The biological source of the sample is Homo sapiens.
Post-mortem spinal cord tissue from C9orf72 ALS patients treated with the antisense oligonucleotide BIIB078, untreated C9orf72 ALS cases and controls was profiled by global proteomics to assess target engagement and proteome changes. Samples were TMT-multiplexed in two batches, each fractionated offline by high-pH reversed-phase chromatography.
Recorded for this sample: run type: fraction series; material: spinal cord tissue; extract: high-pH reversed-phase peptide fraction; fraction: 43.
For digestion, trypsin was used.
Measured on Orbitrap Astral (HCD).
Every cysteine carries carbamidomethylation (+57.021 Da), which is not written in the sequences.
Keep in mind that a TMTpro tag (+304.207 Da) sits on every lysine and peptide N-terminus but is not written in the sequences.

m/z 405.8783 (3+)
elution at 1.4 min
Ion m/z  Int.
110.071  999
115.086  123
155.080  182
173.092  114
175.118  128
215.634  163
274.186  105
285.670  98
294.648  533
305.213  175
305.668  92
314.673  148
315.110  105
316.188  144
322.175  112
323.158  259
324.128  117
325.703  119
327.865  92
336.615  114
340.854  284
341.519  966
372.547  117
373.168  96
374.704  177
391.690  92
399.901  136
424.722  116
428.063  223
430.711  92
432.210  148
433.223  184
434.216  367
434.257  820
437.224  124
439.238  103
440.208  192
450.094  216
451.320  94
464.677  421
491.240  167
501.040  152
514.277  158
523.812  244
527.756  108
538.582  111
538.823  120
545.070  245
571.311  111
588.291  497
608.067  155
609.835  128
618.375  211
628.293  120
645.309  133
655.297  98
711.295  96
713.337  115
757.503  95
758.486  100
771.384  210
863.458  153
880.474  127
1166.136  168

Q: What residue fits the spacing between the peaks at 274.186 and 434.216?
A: The interval measures 160.030 and matches cysteine (C) with carbamidomethylation, residue mass 160.031.

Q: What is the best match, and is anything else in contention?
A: EHGPGCVR (prob. 99%)

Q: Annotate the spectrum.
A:
imm. H: 110.071
y1: 175.118
y2: 274.186
y5^2: 294.648
cleaved tag: 305.213
b3-H2O^2: 305.668
b3^2: 314.673
PGC internal: 315.110
y6^2: 323.158
y7^2: 391.690
y3: 434.216
b1: 434.257
y4: 491.240
b2: 571.311
y5: 588.291
y6-NH3: 628.293
y6: 645.309

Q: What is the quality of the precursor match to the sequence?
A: Against the calculated m/z of 405.8790, the error is -1.7 ppm.

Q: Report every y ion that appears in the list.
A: y1, y2, y3, y4, y5, y6 and y7.

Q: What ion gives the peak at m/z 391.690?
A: At m/z 391.690: y7^2, corresponding to the last 7 residues (HGPGCVR), charge 2+.